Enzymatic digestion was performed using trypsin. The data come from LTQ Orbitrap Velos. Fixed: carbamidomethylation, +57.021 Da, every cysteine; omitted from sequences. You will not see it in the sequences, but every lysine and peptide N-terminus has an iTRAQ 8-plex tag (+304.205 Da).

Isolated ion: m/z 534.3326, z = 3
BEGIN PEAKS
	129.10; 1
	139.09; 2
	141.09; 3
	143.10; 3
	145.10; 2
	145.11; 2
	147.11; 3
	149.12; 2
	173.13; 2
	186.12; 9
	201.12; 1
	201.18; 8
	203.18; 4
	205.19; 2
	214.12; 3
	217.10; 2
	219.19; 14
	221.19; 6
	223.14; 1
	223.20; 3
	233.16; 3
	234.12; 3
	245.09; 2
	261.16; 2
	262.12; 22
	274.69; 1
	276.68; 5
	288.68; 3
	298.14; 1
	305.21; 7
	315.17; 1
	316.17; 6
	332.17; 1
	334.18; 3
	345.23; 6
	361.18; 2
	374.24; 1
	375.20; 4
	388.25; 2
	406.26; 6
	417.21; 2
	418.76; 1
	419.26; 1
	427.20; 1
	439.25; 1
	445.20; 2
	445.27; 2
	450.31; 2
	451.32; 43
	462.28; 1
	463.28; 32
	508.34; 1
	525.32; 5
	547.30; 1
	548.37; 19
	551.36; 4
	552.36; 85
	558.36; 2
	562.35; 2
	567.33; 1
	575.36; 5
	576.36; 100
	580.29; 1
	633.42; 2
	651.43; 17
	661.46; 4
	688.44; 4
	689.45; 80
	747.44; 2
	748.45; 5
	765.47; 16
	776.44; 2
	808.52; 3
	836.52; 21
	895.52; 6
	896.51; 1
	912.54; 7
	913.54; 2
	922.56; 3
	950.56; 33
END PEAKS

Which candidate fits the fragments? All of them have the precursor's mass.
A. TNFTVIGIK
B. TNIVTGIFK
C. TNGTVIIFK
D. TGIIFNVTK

It's D: TGIIFNVTK. Compare the matched b and y ions: 2 for A, 2 for B, 2 for C and 12 for D.

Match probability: 99%
Peak assignments:
  451.32 y1
  552.36 y2
  276.68 y2(2+)
  651.43 y3
  765.47 y4
  912.54 y5
  406.26 b1
  463.28 b2
  576.36 b3
  689.45 b4
  836.52 b5
  950.56 b6
  633.42 y3-18
  748.45 y4-17
  374.24 y4-18(2+)
  895.52 y5-17
  445.27 b2-18
  558.36 b3-18
  548.37 a3
  808.52 a5
  922.56 a6
  173.13 VT-28 internal
  186.12 NV-28 internal
  201.12 VT internal
  214.12 NV internal
  233.16 IF-28 internal
  234.12 FN-28 internal
  261.16 IF internal
  262.12 FN internal
  315.17 NVT internal
  361.18 FNV internal